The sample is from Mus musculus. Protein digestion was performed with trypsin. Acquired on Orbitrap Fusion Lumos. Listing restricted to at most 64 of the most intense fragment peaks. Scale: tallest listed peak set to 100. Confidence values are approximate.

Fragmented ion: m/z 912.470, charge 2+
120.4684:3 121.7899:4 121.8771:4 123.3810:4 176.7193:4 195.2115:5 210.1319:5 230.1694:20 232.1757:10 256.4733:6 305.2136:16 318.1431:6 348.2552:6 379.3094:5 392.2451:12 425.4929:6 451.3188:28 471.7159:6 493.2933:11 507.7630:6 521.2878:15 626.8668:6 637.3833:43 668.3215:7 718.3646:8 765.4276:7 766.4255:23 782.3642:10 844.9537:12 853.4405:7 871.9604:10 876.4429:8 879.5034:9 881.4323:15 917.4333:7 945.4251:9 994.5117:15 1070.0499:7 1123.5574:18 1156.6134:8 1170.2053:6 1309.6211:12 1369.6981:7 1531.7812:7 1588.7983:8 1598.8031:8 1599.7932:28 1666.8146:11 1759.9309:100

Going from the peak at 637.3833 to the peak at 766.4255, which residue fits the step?
The gap is 129.0422, which matches glutamate (E), residue mass 129.0426.

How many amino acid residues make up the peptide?
The peptide has 10 residues.

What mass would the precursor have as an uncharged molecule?
1822.925 Da, from (m/z − 1.00728) × 2.

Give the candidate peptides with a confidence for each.
(+304.21)-SEM(+15.99)NYIEGEK(+304.21) (prob. 0.99)

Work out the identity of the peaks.
451.3188  y(1)
637.3833  y(3)
766.4255  y(4)
879.5034  y(5)
1156.6134  y(7)
392.2451  b(1)
521.2878  b(2)
668.3215  b(3)
782.3642  b(4)
945.4251  b(5)
718.3646  b(4)-CH4SO
881.4323  b(5)-CH4SO
994.5117  b(6)-CH4SO
1123.5574  b(7)-CH4SO
1309.6211  b(9)-CH4SO
493.2933  a(2)
917.4333  a(5)
305.2136  intact tag

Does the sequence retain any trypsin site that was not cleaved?
No.

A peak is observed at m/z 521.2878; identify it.
It is b(2) at m/z 521.2878: the first 2 residues (SE), charge 1+.

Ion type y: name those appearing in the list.
y1, y3, y4, y5 and y7.

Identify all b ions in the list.
b1, b2, b3, b4 and b5.